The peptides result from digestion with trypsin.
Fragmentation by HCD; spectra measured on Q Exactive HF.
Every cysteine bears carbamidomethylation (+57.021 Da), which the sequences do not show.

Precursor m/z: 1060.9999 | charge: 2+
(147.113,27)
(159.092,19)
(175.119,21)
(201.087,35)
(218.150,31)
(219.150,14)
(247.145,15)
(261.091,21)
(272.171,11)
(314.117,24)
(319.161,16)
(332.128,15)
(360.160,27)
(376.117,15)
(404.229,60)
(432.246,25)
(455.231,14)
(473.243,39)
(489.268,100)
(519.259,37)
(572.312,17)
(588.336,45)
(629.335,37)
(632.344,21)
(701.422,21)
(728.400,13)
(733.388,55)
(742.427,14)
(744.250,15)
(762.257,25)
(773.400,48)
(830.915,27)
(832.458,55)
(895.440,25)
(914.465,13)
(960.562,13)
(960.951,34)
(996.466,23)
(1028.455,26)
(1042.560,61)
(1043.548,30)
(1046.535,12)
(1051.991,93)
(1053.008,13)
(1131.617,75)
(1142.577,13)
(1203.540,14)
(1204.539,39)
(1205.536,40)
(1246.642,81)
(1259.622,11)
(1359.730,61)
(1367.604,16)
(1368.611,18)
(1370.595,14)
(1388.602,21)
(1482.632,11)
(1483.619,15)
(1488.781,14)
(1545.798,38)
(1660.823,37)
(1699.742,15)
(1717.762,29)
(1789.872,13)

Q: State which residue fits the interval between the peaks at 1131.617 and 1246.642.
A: The spacing comes out at 115.025. That corresponds to aspartate (D), residue mass 115.027.

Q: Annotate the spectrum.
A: 147.113 (y1+); 218.150 (y2+); 404.229 (y3+); 519.259 (y4+); 632.344 (y5+); 733.388 (y6+); 832.458 (y7+); 960.562 (y8+); 1131.617 (y10+); 1246.642 (y11+); 1359.730 (y12+); 1488.781 (y13+); 1545.798 (y14+); 773.400 (y14++); 1660.823 (y15+); 830.915 (y15++); 1789.872 (y16+); 895.440 (y16++); 960.951 (y17++); 996.466 (y18++); 201.087 (b2+); 332.128 (b3+); 762.257 (b7+); 1388.602 (b13+); 1717.762 (b16+); 314.117 (b3-H2O+); 744.250 (b7-H2O+); 1370.595 (b13-H2O+); 1699.742 (b16-H2O+); 1051.991 (prec-H2O++); 261.091 (int. ME); 376.117 (int. MED); 159.092 (W immonium)

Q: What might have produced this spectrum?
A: {"EAMEDGEIDGNKVTLDWAK": "almost certain, 99%"}

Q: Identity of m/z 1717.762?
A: The peak at m/z 1717.762 comes from b16+, that is, the first 16 residues (EAMEDGEIDGNKVTLD), charge 1+.

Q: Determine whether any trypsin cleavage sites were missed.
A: 1 skipped, after K12.